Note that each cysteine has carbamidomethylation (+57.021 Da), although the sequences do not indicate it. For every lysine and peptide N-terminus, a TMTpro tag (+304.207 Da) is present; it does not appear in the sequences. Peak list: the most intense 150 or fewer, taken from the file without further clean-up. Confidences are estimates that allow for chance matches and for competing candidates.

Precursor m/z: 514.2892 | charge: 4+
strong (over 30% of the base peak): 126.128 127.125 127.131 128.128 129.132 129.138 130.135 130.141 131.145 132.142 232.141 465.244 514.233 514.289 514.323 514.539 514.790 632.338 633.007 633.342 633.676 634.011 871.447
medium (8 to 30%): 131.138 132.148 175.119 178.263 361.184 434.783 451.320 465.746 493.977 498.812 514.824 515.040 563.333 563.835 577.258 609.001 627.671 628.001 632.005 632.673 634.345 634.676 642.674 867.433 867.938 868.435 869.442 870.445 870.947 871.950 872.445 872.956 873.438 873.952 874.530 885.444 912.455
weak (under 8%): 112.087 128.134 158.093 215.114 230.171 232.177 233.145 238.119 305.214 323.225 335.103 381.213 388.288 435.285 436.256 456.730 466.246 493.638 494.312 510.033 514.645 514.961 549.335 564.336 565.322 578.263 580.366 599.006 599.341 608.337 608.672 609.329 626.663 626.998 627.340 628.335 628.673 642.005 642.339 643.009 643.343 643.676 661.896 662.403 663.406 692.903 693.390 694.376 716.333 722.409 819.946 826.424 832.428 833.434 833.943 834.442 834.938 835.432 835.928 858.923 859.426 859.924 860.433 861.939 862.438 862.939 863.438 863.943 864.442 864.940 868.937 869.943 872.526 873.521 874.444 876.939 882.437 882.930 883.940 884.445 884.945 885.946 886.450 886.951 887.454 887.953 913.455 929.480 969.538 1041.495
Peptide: MKQEPVRSEEGR
Conf.: 0.99
Modified residues: only the fixed ones; Error: +2.0 ppm; Share of listed intensity explained: 51%; Cleavages seen: 9 of 11; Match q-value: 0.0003; Source protein: Rho-related GTP-binding protein RhoC (Rhoc, Q62159); Protein's organism: Mus musculus; Neutral mass: 2053.128 Da; Residues the ladder does not order: V6-R7, S8-E9
Fragment annotation: y1 175.119; y2 232.141; y3 361.184; y5 577.258; y7 832.428; y8 929.480; y8^2 465.244; b1 436.256; b2^2 434.783; b3^2 498.812; b4^2 563.333; b9^3 565.322; b10^3 608.337; b11^3 627.340; y1-NH3 158.093; y2-NH3 215.114; y6-NH3 716.333; y8-NH3 912.455; y8-NH3^2 456.730; y9-NH3 1041.495; prec-NH3^4 510.033; prec^4 514.289; Imm-R-NH3 112.087; tag ion 305.214; reporter 126.128; reporter 127.125; reporter 127.131; reporter 128.128; reporter 128.134; reporter 129.132; reporter 129.138; reporter 130.135; reporter 130.141; reporter 131.138; reporter 131.145; reporter 132.142; reporter 132.148; y2 isotope 233.145; b2^2 isotope 435.285; y8^2 isotope 465.746; y8^2 2nd isotope 466.246; prec^4 isotope 514.539; prec^4 2nd isotope 514.790; prec^4 3rd isotope 515.040; b4^2 isotope 563.835; b4^2 2nd isotope 564.336; y5 isotope 578.263; b10^3 isotope 608.672; b10^3 2nd isotope 609.001; b11^3 isotope 627.671; b11^3 2nd isotope 628.001; b11^3 3rd isotope 628.335; y7 isotope 833.434; y8-NH3 isotope 913.455

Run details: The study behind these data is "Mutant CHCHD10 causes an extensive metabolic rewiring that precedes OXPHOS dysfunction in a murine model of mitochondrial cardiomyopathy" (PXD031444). The analysed material came from Mus musculus. The sample: material: heart. Peptides were produced with trypsin as the protease. Instrument: Orbitrap Fusion Lumos, HCD.